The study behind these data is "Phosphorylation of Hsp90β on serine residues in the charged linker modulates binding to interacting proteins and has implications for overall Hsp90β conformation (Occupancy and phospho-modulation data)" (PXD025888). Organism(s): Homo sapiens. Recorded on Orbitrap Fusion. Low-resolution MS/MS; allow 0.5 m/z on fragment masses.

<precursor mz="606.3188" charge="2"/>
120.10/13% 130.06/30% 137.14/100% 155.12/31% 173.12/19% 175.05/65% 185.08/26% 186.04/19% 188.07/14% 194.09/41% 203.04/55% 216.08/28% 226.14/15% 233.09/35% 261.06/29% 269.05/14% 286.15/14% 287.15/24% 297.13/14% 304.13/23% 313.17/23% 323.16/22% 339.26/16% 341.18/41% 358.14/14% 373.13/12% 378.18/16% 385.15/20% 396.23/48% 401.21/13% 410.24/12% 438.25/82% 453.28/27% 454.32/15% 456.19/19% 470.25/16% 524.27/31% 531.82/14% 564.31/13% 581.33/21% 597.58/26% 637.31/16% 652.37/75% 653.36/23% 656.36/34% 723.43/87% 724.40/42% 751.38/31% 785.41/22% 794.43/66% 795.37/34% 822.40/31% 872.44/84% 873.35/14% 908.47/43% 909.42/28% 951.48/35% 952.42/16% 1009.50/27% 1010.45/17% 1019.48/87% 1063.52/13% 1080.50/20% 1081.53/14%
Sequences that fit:
  MATNAAAQNAIK[Label:13C(6)15N(2)] [99%]
Molecular formula: C43[13C]6H86N14[15N]2O17S; Calculated monoisotopic mass: 1210.6220 Da; From protein: Talin-1 (TLN1, Q9Y490); Taxon: Homo sapiens; Observed mass: 1210.623 Da; Order not fixed by the main ion series: A10-I11
Peak labels: 137.14 = y1-H2O; 155.12 = y1; 175.05 = a2; 185.08 = b2-H2O; 203.04 = b2; 286.15 = b3-H2O; 304.13 = b3; 339.26 = y3; 401.21 = b4-NH3; 453.28 = y4; 564.31 = y5-NH3; 581.33 = y5; 597.58 = precursor-H2O^2; 652.37 = y6; 653.36 = y6 M+1; 723.43 = y7; 724.40 = y7 M+1; 794.43 = y8; 795.37 = y8 M+1; 908.47 = y9; 909.42 = y9 M+1; 1009.50 = y10; 1010.45 = y10 M+1; 1063.52 = y11-NH3; 1080.50 = y11; 1081.53 = y11 M+1